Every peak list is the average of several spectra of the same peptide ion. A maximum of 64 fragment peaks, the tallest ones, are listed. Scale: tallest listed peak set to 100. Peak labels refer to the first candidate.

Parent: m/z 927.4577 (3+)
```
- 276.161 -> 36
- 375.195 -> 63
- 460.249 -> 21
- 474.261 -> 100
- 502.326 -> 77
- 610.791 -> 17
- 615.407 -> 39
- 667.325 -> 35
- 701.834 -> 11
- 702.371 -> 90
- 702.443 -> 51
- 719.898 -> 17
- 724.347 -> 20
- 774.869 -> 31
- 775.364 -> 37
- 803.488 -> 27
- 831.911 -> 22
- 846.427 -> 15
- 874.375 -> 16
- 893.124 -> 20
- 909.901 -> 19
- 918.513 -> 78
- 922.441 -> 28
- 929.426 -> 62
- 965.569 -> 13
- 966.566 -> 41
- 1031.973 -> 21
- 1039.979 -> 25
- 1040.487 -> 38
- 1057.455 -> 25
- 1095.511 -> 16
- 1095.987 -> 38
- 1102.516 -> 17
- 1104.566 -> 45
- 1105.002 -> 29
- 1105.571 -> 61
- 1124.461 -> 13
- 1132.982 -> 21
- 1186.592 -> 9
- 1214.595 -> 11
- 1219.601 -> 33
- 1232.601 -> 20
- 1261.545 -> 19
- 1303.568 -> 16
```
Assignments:
276.161 → y(2)
502.326 → y(4)
615.407 → y(5)
702.443 → y(6)
803.488 → y(7)
918.513 → y(8)
1104.566 → y(10)
1219.601 → y(11)
667.325 → y(12)(2+)
724.347 → y(13)(2+)
774.869 → y(14)(2+)
1039.979 → y(20)(2+)
375.195 → b(3)
474.261 → b(4)
702.371 → b(6)
846.427 → b(8)
1232.601 → b(12)
1095.511 → y(21)-18(2+)
1095.987 → y(21)-17(2+)
1214.595 → b(12)-18
775.364 → y(14)(2+)+i
1040.487 → y(20)(2+)+i
1105.571 → y(10)+i
Putative IDs:
#1 FINVVEGSDGTLTNNDGEDTSILITR [99%]
Elemental formula: C117H190N32O46 | Cleavages seen: 15 of 25 | Order not shown by the fragments: F1-N3, V5-E6, G7-S8, D9-L12, G17-E18, T25-R26

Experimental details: The sample analysed here came from Zea mays. The fragments were produced by CID.